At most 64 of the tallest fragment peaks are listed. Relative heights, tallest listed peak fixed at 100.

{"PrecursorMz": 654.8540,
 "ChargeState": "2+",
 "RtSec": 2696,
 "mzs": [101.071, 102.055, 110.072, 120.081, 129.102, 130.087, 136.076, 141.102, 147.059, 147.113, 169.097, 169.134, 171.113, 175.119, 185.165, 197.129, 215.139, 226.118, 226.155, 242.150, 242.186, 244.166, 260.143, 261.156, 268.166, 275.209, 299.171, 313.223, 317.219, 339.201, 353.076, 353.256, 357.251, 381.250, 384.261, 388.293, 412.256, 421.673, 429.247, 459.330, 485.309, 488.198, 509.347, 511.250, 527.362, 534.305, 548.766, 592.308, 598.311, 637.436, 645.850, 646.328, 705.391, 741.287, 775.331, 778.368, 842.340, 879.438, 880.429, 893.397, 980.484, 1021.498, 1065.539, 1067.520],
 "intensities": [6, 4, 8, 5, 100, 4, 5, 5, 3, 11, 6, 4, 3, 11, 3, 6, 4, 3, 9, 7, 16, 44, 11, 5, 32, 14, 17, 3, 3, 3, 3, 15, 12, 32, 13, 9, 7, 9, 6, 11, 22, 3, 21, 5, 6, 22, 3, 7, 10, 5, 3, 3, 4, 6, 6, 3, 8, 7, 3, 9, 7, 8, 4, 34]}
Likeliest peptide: LKSTC(pam)IYGGAPK
Assignment confidence: fairly confident
Modified residues: propionamide on C5; Monoisotopic mass: 1307.6908 Da; Precursor mass error: +2.1 ppm; Explained intensity: 41%; Order not fixed by the main ion series: G8-A10
Fragment assignments:
- 129.102: y1-H2O
- 244.166: y2
- 1067.520: y10
- 242.186: b2
- 147.113: y1
- 598.311: y11(2+)
- 226.155: y2-H2O
- 592.308: y6
- 980.484: y9
- 412.256: b4-H2O
- 879.438: y8
- 429.247: y5
- 136.076: immonium Y
- 1065.539: b10
- 705.391: y7
- 130.087: y1-NH3
- 645.850: precursor-H2O(2+)
- 226.118: internal-GAP

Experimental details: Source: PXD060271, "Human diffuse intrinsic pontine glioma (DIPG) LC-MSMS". Sample organism: Homo sapiens. Sample details: material: cells; extract: anti-Flag immunoprecipitation. The digestion used trypsin. The fragmentation method was HCD, and the measurements were made on Q Exactive HF.